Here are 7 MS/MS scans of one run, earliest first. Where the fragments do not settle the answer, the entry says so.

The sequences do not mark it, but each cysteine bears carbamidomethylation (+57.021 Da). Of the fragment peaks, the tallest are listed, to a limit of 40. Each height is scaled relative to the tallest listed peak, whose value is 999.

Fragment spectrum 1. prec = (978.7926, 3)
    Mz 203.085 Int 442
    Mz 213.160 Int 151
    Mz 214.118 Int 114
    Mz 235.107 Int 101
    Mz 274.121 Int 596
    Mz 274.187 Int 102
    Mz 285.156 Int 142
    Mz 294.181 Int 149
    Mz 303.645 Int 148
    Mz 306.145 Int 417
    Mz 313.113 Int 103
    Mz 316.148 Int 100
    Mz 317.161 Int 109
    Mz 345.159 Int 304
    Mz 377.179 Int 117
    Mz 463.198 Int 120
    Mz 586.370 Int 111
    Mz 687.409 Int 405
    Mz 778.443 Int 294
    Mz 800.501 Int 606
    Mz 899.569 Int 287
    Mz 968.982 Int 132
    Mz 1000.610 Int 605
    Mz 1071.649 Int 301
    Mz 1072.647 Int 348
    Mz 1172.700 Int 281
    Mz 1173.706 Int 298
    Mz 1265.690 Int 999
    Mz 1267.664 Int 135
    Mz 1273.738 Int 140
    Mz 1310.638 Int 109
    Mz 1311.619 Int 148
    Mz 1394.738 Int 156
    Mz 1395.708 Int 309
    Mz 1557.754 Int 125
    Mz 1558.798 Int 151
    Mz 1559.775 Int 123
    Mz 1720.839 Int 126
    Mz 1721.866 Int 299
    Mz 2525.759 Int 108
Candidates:
1. MAAAYAAFSN[Deamidated]GGTYYEPQYVNKIEFK (moderate)
2. MAAAYAAFSNGGTYYEPQYVNKIEFK isolated at M+1 (very low)
Interpreted peaks for the leading candidate:
    Mz 203.085 Int 442 [b2]
    Mz 213.160 Int 151 [?]
    Mz 214.118 Int 114 [int. AAA]
    Mz 235.107 Int 101 [?]
    Mz 274.121 Int 596 [b3]
    Mz 274.187 Int 102 [?]
    Mz 285.156 Int 142 [?]
    Mz 294.181 Int 149 [y2]
    Mz 303.645 Int 148 [?]
    Mz 306.145 Int 417 [int. AAY]
    Mz 313.113 Int 103 [?]
    Mz 316.148 Int 100 [?]
    Mz 317.161 Int 109 [a4]
    Mz 345.159 Int 304 [b4]
    Mz 377.179 Int 117 [int. YVN]
    Mz 463.198 Int 120 [?]
    Mz 586.370 Int 111 [?]
    Mz 687.409 Int 405 [?]
    Mz 778.443 Int 294 [y6]
    Mz 800.501 Int 606 [?]
    Mz 899.569 Int 287 [?]
    Mz 968.982 Int 132 [?]
    Mz 1000.610 Int 605 [?]
    Mz 1071.649 Int 301 [?]
    Mz 1072.647 Int 348 [?]
    Mz 1172.700 Int 281 [?]
    Mz 1173.706 Int 298 [?]
    Mz 1265.690 Int 999 [y10]
    Mz 1267.664 Int 135 [?]
    Mz 1273.738 Int 140 [?]
    Mz 1310.638 Int 109 [?]
    Mz 1311.619 Int 148 [?]
    Mz 1394.738 Int 156 [y11]
    Mz 1395.708 Int 309 [?]
    Mz 1557.754 Int 125 [?]
    Mz 1558.798 Int 151 [?]
    Mz 1559.775 Int 123 [?]
    Mz 1720.839 Int 126 [?]
    Mz 1721.866 Int 299 [?]
    Mz 2525.759 Int 108 [?]

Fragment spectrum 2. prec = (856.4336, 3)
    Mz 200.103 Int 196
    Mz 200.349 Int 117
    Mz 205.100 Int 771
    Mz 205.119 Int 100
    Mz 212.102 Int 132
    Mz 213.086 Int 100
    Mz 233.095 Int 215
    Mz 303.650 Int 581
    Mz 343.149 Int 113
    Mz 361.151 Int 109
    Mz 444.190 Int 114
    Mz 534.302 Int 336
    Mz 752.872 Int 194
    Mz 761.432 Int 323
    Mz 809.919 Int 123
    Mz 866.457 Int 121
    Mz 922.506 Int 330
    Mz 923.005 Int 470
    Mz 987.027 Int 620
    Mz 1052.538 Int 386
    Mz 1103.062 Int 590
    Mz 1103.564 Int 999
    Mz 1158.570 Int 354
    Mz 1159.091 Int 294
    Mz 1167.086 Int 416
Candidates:
1. TMQTMEIILRETNNENLPYVR isolated at M+2 (high)
Explained intensity: 78%
Interpreted peaks:
    Mz 200.103 Int 196 [?]
    Mz 200.349 Int 117 [?]
    Mz 205.100 Int 771 [a2]
    Mz 205.119 Int 100 [?]
    Mz 212.102 Int 132 [?]
    Mz 213.086 Int 100 [?]
    Mz 233.095 Int 215 [b2]
    Mz 303.650 Int 581 [?]
    Mz 343.149 Int 113 [b3-H2O]
    Mz 361.151 Int 109 [b3]
    Mz 444.190 Int 114 [b4-H2O]
    Mz 534.302 Int 336 [y4]
    Mz 752.872 Int 194 [y12++]
    Mz 761.432 Int 323 [y6]
    Mz 809.919 Int 123 [?]
    Mz 866.457 Int 121 [?]
    Mz 922.506 Int 330 [y15++]
    Mz 923.005 Int 470 [y15++ isotope]
    Mz 987.027 Int 620 [y16++]
    Mz 1052.538 Int 386 [y17++]
    Mz 1103.062 Int 590 [y18++]
    Mz 1103.564 Int 999 [y18++ isotope]
    Mz 1158.570 Int 354 [y19-NH3++]
    Mz 1159.091 Int 294 [?]
    Mz 1167.086 Int 416 [y19++]

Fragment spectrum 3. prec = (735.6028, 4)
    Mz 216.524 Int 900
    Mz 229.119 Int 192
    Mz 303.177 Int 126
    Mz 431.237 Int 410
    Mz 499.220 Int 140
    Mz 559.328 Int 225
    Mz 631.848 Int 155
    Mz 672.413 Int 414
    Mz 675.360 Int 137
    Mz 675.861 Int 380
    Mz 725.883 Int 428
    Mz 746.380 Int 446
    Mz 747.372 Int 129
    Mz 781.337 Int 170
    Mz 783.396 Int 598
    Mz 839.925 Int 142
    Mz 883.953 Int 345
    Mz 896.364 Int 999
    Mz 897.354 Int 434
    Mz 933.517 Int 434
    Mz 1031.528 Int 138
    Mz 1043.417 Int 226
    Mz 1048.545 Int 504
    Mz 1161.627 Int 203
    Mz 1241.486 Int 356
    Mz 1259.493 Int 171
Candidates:
1. KFDTSSDDFESIDTSTLDNFIKQQR isolated at M+2 (very high)
Explained intensity: 73%
Interpreted peaks:
    Mz 216.524 Int 900 [?]
    Mz 229.119 Int 192 [int. ID]
    Mz 303.177 Int 126 [y2]
    Mz 431.237 Int 410 [y3]
    Mz 499.220 Int 140 [?]
    Mz 559.328 Int 225 [y4]
    Mz 631.848 Int 155 [y10++]
    Mz 672.413 Int 414 [y5]
    Mz 675.360 Int 137 [y11++]
    Mz 675.861 Int 380 [y11++ isotope]
    Mz 725.883 Int 428 [y12++]
    Mz 746.380 Int 446 [?]
    Mz 747.372 Int 129 [?]
    Mz 781.337 Int 170 [b7]
    Mz 783.396 Int 598 [y13++]
    Mz 839.925 Int 142 [y14++]
    Mz 883.953 Int 345 [?]
    Mz 896.364 Int 999 [b8]
    Mz 897.354 Int 434 [?]
    Mz 933.517 Int 434 [y7]
    Mz 1031.528 Int 138 [y8-NH3]
    Mz 1043.417 Int 226 [b9]
    Mz 1048.545 Int 504 [y8]
    Mz 1161.627 Int 203 [y9]
    Mz 1241.486 Int 356 [b11-H2O]
    Mz 1259.493 Int 171 [b11]

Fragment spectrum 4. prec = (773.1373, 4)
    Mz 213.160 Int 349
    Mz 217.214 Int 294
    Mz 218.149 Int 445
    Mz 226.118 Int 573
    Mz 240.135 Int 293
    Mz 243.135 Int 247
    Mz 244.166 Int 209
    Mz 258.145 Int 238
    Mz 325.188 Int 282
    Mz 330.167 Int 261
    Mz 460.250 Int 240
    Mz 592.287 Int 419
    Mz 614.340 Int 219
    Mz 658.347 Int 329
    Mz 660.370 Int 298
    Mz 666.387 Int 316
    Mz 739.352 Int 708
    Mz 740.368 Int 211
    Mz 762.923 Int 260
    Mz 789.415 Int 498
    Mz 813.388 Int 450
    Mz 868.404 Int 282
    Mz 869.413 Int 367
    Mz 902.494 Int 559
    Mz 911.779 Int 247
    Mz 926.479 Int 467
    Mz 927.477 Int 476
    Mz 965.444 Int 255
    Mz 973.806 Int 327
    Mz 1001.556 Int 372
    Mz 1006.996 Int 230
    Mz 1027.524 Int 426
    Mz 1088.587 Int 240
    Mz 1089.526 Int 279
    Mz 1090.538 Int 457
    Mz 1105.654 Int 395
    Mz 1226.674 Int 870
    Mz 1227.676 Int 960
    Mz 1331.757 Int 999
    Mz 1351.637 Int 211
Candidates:
1. GISVEAEVGTIGGEEDGIIGRGELAPIDDAK with a sodium ion in place of a proton (+21.982 Da); the site is not settled (low)
Interpreted peaks:
    Mz 213.160 Int 349 [?]
    Mz 217.214 Int 294 [?]
    Mz 218.149 Int 445 [y2]
    Mz 226.118 Int 573 [?]
    Mz 240.135 Int 293 [b3-H2O]
    Mz 243.135 Int 247 [?]
    Mz 244.166 Int 209 [?]
    Mz 258.145 Int 238 [b3]
    Mz 325.188 Int 282 [?]
    Mz 330.167 Int 261 [?]
    Mz 460.250 Int 240 [?]
    Mz 592.287 Int 419 [?]
    Mz 614.340 Int 219 [?]
    Mz 658.347 Int 329 [y6]
    Mz 660.370 Int 298 [?]
    Mz 666.387 Int 316 [?]
    Mz 739.352 Int 708 [?]
    Mz 740.368 Int 211 [?]
    Mz 762.923 Int 260 [y15++]
    Mz 789.415 Int 498 [?]
    Mz 813.388 Int 450 [?]
    Mz 868.404 Int 282 [?]
    Mz 869.413 Int 367 [?]
    Mz 902.494 Int 559 [?]
    Mz 911.779 Int 247 [y27+++]
    Mz 926.479 Int 467 [?]
    Mz 927.477 Int 476 [?]
    Mz 965.444 Int 255 [?]
    Mz 973.806 Int 327 [y29+++]
    Mz 1001.556 Int 372 [?]
    Mz 1006.996 Int 230 [?]
    Mz 1027.524 Int 426 [?]
    Mz 1088.587 Int 240 [?]
    Mz 1089.526 Int 279 [?]
    Mz 1090.538 Int 457 [?]
    Mz 1105.654 Int 395 [?]
    Mz 1226.674 Int 870 [?]
    Mz 1227.676 Int 960 [?]
    Mz 1331.757 Int 999 [?]
    Mz 1351.637 Int 211 [?]

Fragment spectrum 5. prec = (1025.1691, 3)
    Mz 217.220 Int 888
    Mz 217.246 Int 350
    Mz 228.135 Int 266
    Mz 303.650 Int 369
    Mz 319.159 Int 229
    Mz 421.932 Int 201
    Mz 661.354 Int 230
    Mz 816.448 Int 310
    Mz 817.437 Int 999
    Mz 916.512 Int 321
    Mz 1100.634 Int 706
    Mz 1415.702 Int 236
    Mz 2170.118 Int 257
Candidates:
1. FANDKNGDWYYLNSDGIALVGVQTIN[Deamidated]GK (low)
Interpreted peaks:
    Mz 217.220 Int 888 [?]
    Mz 217.246 Int 350 [?]
    Mz 228.135 Int 266 [int. LN]
    Mz 303.650 Int 369 [?]
    Mz 319.159 Int 229 [y3]
    Mz 421.932 Int 201 [?]
    Mz 661.354 Int 230 [y6]
    Mz 816.448 Int 310 [?]
    Mz 817.437 Int 999 [y8]
    Mz 916.512 Int 321 [y9]
    Mz 1100.634 Int 706 [y11]
    Mz 1415.702 Int 236 [?]
    Mz 2170.118 Int 257 [?]

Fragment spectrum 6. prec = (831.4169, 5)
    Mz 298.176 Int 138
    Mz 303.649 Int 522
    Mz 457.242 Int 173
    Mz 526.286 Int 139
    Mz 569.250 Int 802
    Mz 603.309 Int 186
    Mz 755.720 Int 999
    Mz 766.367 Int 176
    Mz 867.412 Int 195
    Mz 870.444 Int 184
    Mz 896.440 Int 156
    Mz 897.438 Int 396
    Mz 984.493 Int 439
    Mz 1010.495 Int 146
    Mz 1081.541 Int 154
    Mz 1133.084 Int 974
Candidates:
1. HASICPASAQAFENLVKEAGAPEGSFKNLFLTYDQVNK isolated at M+1 (low)
Interpreted peaks:
    Mz 298.176 Int 138 [?]
    Mz 303.649 Int 522 [?]
    Mz 457.242 Int 173 [?]
    Mz 526.286 Int 139 [?]
    Mz 569.250 Int 802 [b5]
    Mz 603.309 Int 186 [y5]
    Mz 755.720 Int 999 [?]
    Mz 766.367 Int 176 [y6]
    Mz 867.412 Int 195 [y7]
    Mz 870.444 Int 184 [?]
    Mz 896.440 Int 156 [?]
    Mz 897.438 Int 396 [?]
    Mz 984.493 Int 439 [?]
    Mz 1010.495 Int 146 [?]
    Mz 1081.541 Int 154 [?]
    Mz 1133.084 Int 974 [?]

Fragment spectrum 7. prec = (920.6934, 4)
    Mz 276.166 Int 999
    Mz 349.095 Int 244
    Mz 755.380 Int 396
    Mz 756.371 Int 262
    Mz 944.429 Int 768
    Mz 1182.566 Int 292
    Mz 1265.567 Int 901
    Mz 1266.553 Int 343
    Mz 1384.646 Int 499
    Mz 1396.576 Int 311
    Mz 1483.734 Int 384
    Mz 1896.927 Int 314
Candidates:
1. AGMDRVQADYTGMLGTVMNALVMADALQHAGVDTR isolated at M+1 (low)
Interpreted peaks:
    Mz 276.166 Int 999 [y2]
    Mz 349.095 Int 244 [?]
    Mz 755.380 Int 396 [y7]
    Mz 756.371 Int 262 [?]
    Mz 944.429 Int 768 [b9]
    Mz 1182.566 Int 292 [y11]
    Mz 1265.567 Int 901 [b12]
    Mz 1266.553 Int 343 [?]
    Mz 1384.646 Int 499 [y13]
    Mz 1396.576 Int 311 [b13]
    Mz 1483.734 Int 384 [y14]
    Mz 1896.927 Int 314 [?]

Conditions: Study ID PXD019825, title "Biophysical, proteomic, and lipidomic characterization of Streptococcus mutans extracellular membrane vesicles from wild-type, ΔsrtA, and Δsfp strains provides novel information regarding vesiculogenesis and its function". Species sampled: Streptococcus mutans serotype C. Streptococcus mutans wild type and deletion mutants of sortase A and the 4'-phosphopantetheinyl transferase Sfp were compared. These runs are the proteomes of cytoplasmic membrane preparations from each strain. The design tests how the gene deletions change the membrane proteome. Sample details: material: cytoplasmic membrane; medium: Terleckyj defined medium; genotype: sfp deletion. The peptides result from digestion with trypsin. The instrument was Q Exactive HF.